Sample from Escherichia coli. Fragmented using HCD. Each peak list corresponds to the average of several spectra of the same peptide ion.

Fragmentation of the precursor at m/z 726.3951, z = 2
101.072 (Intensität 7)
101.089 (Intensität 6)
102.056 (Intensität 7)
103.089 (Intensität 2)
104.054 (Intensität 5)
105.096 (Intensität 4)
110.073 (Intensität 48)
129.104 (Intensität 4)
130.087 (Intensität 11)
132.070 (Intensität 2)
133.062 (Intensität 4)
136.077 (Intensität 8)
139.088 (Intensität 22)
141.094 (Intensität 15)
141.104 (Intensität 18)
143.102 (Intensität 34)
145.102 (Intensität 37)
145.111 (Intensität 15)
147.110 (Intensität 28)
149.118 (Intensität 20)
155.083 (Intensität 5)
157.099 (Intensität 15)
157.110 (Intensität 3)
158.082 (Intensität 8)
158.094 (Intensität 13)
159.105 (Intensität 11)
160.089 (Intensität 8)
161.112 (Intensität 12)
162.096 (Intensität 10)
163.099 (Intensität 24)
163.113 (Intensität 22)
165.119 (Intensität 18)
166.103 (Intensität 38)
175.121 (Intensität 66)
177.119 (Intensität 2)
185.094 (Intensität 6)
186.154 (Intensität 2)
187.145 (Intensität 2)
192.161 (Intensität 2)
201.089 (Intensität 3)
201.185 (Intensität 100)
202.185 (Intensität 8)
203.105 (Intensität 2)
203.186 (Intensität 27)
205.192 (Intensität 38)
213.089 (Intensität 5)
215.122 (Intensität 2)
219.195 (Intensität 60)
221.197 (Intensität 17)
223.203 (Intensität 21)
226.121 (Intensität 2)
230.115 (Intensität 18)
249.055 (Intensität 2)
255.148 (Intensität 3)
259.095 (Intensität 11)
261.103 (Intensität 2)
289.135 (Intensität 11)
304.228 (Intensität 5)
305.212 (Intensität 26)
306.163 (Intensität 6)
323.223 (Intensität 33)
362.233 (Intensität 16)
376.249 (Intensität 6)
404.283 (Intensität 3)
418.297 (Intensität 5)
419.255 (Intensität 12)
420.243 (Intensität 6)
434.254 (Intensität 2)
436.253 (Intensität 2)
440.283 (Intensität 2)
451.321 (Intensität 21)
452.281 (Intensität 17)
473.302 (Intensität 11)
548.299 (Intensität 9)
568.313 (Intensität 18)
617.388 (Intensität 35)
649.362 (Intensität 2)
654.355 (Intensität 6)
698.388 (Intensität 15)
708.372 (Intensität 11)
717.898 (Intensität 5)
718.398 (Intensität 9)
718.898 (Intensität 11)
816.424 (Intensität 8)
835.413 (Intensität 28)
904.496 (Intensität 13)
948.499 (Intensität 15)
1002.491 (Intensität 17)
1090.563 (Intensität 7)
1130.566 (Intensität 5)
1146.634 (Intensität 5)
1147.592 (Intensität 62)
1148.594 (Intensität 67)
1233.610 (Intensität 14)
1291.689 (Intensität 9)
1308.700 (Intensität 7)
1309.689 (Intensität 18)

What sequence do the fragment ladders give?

Since the precursor at m/z 726.3951 has charge 2+, its neutral mass is 1450.776 Da.

The y series is read from the C-terminus and starts from water plus a proton (19.018):
y1 175.121: +156.103 = R
y2 306.163: +131.042 = M
y? 617.388: +311.225 = an open gap
y? 904.496: +287.108 = a gap (could be T + W, in either order)
y? 1090.563: +186.067 = a gap (could be W, or A + D, or E + G, in either order)
Interval from the last y ion to the full peptide (MH+): 361.22 = G with the terminal +304.21

The b-ion series, read from the N-terminus, with a start of 1.007 (one proton):
b1 362.233: +361.226 = G with the terminal +304.21
b2 419.255: +57.022 = G
b3 548.299: +129.044 = E
b? 835.413: +287.114 = a gap (could be T + W, in either order)
b? 948.499: +113.086 = L/I
b? 1146.634: +198.135 = a mass that would fit V + V
MH+ less water exceeds the last b ion by 287.14, corresponding to a gap (could be M + R, or T + W, in either order)

From these steps alone: [+304.2054]-GGE[287.114]L[198.135]MR. L is written for L/I.

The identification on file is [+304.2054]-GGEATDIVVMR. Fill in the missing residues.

287.114 = ATD (calculated 287.112)
198.135 = VV (calculated 198.137)
Whole peptide: calculated 1450.776 Da, measured 1450.776.

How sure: confident, 99%
Fragment annotation: y1 (175.121) | y2 (306.163) | y5 (617.388) | y8 (904.496) | y10 (1090.563) | b1 (362.233) | b2 (419.255) | b3 (548.299) | b6 (835.413) | b7 (948.499) | b9 (1146.634) | y1-H2O (157.110) | y1-NH3 (158.094) | y2-NH3 (289.135) | y7-NH3 (816.424) | precursor-NH3++ (717.898) | imm(E) (102.056) | imm(M) (104.054) | intact tag (305.212) | precursor-NH3++ iso1 (718.398) | precursor-NH3++ iso2 (718.898)